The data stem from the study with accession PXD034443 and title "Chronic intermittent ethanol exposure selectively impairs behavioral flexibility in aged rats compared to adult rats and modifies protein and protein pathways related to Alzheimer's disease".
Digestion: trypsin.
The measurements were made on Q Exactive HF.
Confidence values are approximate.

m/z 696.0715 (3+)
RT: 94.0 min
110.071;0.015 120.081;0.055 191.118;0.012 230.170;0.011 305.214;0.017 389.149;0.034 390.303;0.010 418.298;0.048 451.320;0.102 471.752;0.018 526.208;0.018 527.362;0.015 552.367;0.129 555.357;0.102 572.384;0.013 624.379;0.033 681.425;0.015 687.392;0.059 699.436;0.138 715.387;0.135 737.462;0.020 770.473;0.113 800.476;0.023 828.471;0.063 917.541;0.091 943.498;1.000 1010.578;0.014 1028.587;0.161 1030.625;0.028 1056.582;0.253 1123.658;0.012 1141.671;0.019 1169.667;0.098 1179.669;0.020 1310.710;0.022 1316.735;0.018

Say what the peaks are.
y1 +K[TMTpro] (451.320), y2 +T (552.367), y3 +F (699.436), y4 +A (770.473), y5 +F (917.541), y6 +L (1030.625), b1 +[TMTpro]-I (418.298), b2 +H (555.357), b3 +C[Carbamidomethyl] (715.387), b4 +L (828.471), b5 +D (943.498), b6 +I (1056.582), b7 +L (1169.667), b8 +F (1316.735), y3-H2O (681.425), a1 (390.303), a2 (527.362), a3 (687.392), a4 (800.476), a6 (1028.587), a7 (1141.671), internal C[Carbamidomethyl]LD (389.149), internal HC[Carbamidomethyl]LD (526.208), imm(H) (110.071), imm(F) (120.081), intact tag (305.214)

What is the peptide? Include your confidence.
[TMTpro]-IHC[Carbamidomethyl]LDILFAFTK[TMTpro]
Confidence in the match: confident

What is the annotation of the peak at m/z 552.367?
m/z 552.367: y2, the last 2 residues (TK), charge 1+.

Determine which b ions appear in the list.
b1, b2, b3, b4, b5, b6, b7 and b8.